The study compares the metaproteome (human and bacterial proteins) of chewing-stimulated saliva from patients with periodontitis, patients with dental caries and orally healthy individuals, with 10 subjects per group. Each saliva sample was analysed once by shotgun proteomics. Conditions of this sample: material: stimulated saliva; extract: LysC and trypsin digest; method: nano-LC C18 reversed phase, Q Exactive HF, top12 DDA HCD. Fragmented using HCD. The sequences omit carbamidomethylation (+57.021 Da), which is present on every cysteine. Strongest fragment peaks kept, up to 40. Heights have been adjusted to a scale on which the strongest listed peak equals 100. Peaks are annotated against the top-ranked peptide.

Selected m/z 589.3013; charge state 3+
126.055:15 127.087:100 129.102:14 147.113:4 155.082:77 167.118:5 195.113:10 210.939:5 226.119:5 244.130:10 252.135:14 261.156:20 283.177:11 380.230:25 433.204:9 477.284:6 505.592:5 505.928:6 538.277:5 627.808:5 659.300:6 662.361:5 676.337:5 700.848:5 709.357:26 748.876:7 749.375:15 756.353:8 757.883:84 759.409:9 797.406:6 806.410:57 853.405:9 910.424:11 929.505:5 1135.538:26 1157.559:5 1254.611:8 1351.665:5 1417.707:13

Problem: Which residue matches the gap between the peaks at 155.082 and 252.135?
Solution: The spacing of 97.053 matches proline (P), whose residue mass is 97.053.

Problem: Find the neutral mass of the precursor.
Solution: 1764.882 Da, the result of (m/z minus 1.00728) times 3.

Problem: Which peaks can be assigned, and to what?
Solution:
147.113: y1
261.156: y2
433.204: y4
659.300: y6
756.353: y7
853.405: y8
910.424: y9
1135.538: y11
1417.707: y14
709.357: y14++
757.883: y15++
505.592: y15+++
806.410: y16++
155.082: b2
252.135: b3
129.102: y1-H2O
244.130: y2-NH3
700.848: y14-NH3++
748.876: y15-H2O++
749.375: y15-NH3++
797.406: y16-H2O++
127.087: a2
167.118: internal PP-CO
195.113: internal PP
226.119: internal PQ
283.177: internal PGK
380.230: internal PPGK
477.284: internal PPPGK
505.928: y15+++ iso1

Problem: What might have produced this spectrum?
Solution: GPPPPGKPQGPPPQ[Deamidated]GDNK
Conf.: 0.99